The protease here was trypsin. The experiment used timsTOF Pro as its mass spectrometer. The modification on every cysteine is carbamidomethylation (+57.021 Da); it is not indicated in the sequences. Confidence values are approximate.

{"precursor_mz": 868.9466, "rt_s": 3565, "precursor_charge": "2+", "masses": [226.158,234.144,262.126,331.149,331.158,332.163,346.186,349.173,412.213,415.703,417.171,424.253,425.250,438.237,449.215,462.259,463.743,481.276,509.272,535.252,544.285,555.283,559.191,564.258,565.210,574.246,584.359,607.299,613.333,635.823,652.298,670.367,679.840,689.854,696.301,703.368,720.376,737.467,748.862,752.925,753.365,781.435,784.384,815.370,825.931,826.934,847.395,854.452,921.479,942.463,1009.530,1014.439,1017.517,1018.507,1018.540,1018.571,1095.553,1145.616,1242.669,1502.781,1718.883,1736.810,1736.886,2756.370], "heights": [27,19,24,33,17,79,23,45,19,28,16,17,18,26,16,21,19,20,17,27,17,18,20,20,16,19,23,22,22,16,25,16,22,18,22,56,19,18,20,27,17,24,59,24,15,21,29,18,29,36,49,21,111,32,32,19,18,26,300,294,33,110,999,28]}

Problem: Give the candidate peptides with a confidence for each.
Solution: SFPYPKPGTSNVLDSK
ID confidence: 99%

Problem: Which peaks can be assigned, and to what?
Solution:
  234.144 y2
  331.158 y3-H2O
  332.163 b3
  349.173 y3
  462.259 y4
  481.276 int. PKPGT
  509.272 y10^2
  613.333 y12-NH3^2
  703.368 y13^2
  720.376 b6
  1017.517 y10
  1145.616 y11
  1242.669 y12
  1502.781 y14
  1736.886 precursor

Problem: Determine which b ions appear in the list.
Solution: b3 and b6.